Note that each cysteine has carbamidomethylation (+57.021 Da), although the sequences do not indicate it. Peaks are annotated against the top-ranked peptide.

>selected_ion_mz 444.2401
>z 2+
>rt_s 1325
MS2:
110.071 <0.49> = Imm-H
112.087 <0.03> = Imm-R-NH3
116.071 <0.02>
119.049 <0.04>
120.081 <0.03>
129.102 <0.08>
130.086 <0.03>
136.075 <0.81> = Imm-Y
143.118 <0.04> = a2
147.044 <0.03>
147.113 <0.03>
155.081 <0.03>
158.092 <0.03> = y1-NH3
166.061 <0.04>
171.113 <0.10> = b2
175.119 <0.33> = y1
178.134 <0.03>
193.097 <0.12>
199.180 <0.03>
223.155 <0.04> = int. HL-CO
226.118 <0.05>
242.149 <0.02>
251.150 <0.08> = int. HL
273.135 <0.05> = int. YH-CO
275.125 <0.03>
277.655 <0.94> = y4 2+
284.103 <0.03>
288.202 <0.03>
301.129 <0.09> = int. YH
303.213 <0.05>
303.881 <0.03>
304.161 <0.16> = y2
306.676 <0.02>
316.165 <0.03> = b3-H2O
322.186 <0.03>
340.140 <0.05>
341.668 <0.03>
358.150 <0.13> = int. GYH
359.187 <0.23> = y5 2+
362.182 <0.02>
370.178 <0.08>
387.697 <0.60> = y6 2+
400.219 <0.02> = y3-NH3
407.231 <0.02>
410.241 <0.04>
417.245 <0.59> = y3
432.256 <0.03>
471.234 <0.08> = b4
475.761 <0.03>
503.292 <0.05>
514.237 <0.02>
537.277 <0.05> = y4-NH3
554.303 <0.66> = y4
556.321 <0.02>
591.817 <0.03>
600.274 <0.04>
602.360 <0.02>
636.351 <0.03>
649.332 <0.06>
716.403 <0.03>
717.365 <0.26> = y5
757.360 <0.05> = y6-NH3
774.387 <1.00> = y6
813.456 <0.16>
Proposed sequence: IGYHLER, 99%
Mods: none; Monoisotopic mass: 886.4661 Da; Mass error: -0.5 ppm; Share of listed intensity explained: 81%; Cleavages seen: 6 of 6; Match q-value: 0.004; Protein: Titin (TTN, Q8WZ42); Neutral mass: 886.466 Da; Order not fixed by the main ion series: none

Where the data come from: Sampled organism(s): Homo sapiens. Recorded for this sample: material: right atrium biopsy; clinical group: mitral valve regurgitation; fraction: 4. Protease: trypsin. Note that the data were acquired on Q Exactive with HCD fragmentation.